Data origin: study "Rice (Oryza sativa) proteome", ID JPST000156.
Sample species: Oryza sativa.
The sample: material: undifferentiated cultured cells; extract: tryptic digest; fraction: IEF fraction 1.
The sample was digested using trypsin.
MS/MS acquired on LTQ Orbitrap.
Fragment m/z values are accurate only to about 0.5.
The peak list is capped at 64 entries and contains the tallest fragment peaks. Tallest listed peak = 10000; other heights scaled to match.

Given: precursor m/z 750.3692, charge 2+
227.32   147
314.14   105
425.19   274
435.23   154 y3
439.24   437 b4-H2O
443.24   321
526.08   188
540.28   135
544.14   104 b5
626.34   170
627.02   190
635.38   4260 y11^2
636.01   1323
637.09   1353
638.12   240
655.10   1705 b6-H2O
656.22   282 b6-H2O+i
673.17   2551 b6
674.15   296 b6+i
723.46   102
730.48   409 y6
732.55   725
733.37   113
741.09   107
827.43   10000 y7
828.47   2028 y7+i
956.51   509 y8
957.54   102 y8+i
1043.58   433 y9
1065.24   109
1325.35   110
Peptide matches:
1. ETPESEPPPTFLR [confident, 99%]
Modified residues: none; Precursor mass error: -4.3 ppm; Order taken from the database: E1-T2, P3-E4, P8-T10, F11-R13